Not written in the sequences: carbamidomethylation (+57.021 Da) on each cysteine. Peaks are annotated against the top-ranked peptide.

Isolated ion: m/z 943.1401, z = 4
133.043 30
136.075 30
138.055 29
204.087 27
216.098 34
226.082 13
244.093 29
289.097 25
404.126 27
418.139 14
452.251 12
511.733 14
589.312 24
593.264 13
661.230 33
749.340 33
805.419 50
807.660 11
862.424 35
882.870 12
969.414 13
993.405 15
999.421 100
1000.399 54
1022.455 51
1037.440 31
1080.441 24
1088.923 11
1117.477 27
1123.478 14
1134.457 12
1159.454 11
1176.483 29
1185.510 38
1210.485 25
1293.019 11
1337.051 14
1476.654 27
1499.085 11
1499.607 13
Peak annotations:
999.421	y25 3+
1022.455	y8
1185.510	y9
862.424	y7
216.098	a2
661.230	b5
749.340	y6
136.075	imm Y
133.043	imm C(cam)
244.093	b2
404.126	b3
1476.654	y12
1210.485	b21-H2O 2+
289.097	internal CQ
589.312	y5
418.139	internal ECQ
511.733	y8 2+
226.082	b2-H2O
593.264	y9 2+
452.251	y4
1293.019	b22 2+
1088.923	b18-H2O 2+
1159.454	b29 3+
Assignment: NECQEIPNICSHGQCIDTVGSFYCLCHTGFK plus a potassium ion in place of a proton (+37.956 Da), site not determined
Confidence: 0.40

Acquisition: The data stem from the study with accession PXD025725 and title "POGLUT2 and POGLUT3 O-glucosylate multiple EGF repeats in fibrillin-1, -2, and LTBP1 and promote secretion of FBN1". Derived from Homo sapiens. Experimental condition: strain: HEK293T; material: recombinant protein purified from conditioned medium; genotype: wild type; protein: FBN1 C-terminal fragment. Protease: trypsin. Instrument: Q Exactive; fragmentation: HCD.